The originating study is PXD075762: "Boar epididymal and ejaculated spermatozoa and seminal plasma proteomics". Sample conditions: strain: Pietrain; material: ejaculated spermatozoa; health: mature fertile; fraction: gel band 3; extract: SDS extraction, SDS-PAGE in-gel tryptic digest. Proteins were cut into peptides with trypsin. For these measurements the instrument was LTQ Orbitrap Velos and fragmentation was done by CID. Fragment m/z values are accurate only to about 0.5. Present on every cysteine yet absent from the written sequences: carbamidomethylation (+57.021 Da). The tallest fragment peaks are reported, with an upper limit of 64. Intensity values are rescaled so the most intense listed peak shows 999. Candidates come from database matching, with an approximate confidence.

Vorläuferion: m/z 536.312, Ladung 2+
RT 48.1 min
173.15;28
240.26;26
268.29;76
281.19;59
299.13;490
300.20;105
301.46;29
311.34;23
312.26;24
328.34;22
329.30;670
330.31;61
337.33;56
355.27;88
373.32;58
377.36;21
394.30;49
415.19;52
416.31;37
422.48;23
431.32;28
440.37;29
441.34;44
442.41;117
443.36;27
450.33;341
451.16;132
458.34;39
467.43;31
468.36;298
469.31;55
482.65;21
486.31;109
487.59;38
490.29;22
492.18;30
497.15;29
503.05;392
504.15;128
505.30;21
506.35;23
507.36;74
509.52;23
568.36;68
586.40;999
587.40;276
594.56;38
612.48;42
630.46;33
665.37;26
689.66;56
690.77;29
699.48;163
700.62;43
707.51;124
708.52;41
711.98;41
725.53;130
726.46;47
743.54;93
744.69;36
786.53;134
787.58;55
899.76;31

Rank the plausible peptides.
ATLSIGSIPGR
Probability: 0.99

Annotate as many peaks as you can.
329.30 is y3, 442.41 is y4, 586.40 is y6, 699.48 is y7, 786.53 is y8, 450.33 is y9++, 173.15 is b2, 373.32 is b4, 486.31 is b5, 630.46 is b7, 743.54 is b8, 311.34 is y3-H2O, 312.26 is y3-NH3, 568.36 is y6-H2O, 268.29 is b3-H2O, 355.27 is b4-H2O, 468.36 is b5-H2O, 612.48 is b7-H2O, 725.53 is b8-H2O, 458.34 is a5, 443.36 is y4 M+1, 469.31 is b5-H2O M+1, 587.40 is y6 M+1, 700.62 is y7 M+1, 726.46 is b8-H2O M+1, 744.69 is b8 M+1, 787.58 is y8 M+1

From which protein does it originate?
Fibrous sheath CABYR-binding protein (A0A8D1ARU7), residues 27 to 37 (other genes whose proteins hold it: 4).

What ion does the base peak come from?
The signal at m/z 586.40 corresponds to y6, namely the last 6 residues (GSIPGR), charge 1+.

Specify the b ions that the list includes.
b2, b4, b5, b7 and b8.

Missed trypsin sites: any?
Missed cleavages: none.